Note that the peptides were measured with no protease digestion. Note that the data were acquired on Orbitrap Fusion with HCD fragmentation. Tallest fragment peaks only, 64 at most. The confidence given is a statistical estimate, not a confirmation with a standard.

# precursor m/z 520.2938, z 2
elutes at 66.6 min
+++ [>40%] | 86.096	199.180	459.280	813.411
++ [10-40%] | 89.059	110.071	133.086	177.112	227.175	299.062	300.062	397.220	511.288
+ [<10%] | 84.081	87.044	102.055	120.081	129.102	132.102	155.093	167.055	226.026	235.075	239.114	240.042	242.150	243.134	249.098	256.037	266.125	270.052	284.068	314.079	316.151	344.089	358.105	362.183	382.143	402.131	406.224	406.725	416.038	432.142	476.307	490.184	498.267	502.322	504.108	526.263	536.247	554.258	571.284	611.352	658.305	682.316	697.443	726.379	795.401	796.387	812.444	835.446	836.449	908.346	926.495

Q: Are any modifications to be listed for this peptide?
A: No modification to report.

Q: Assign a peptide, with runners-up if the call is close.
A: LLSDLTHQI (99%)

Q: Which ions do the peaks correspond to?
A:
| m/z | ion |
|---|---|
| 86.10 | imm. L/I |
| 110.07 | imm. H |
| 132.10 | y1 |
| 199.18 | a2 |
| 227.18 | b2 |
| 239.11 | TH internal |
| 242.15 | y2-H2O |
| 243.13 | y2-NH3 |
| 266.13 | HQ internal |
| 316.15 | LSD internal |
| 397.22 | y3 |
| 498.27 | y4 |
| 511.29 | parent-H2O++ |
| 611.35 | y5 |
| 726.38 | y6 |
| 795.40 | y7-H2O |
| 796.39 | y7-NH3 |
| 813.41 | y7 |
| 926.50 | y8 |

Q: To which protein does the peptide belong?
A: Peroxiredoxin-4 (PRDX4, Q13162), residues 176 to 184.

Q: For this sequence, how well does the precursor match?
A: The theoretical value, m/z 520.2928, yields a relative error of +2.0 ppm.

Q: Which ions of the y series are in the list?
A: y1, y3, y4, y5, y6, y7 and y8.